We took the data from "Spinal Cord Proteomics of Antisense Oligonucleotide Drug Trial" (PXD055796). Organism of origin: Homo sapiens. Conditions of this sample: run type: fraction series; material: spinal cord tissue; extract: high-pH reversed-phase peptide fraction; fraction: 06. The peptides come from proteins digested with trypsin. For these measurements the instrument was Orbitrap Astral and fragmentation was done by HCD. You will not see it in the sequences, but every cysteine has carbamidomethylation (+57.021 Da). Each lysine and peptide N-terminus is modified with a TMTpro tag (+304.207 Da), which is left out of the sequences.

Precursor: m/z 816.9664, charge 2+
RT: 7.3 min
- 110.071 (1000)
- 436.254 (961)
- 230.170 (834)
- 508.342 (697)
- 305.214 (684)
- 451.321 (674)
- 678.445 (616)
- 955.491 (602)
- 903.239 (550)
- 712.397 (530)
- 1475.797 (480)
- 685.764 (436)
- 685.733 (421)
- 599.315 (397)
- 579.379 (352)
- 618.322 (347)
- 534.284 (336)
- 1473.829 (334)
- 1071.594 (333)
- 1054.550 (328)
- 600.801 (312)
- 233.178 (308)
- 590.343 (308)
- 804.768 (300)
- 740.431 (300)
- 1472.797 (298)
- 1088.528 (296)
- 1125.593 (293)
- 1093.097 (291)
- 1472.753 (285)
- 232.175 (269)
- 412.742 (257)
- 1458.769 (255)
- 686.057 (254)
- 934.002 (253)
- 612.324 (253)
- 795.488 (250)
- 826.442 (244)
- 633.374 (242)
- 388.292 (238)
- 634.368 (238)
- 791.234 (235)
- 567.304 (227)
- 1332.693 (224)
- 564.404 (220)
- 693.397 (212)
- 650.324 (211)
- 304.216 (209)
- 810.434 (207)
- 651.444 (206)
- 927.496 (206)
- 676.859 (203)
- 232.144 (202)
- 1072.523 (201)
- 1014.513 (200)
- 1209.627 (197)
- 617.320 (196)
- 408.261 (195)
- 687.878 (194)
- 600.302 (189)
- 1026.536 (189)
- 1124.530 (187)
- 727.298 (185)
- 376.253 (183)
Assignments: 305.21 (tag ion), 408.26 (a1), 436.25 (b1), 451.32 (y1), 508.34 (y2), 579.38 (y3), 590.34 (y8-H2O^2+), 599.32 (b2), 678.45 (y4), 712.40 (b3), 826.44 (b4), 927.50 (a5), 955.49 (b5), 1054.55 (b6), 1125.59 (b7)
Rank 1: MYLNEVAGK, 0.99
Mods: only the fixed ones; Chemical formula: C61[13C]14H123N13[15N]4O20S; Theoretical neutral mass: 1631.9202 Da; Share of listed intensity explained: 33%; Protein's organism: Homo sapiens; Termini: one end was not made by the enzyme; Stretches of unproven order: none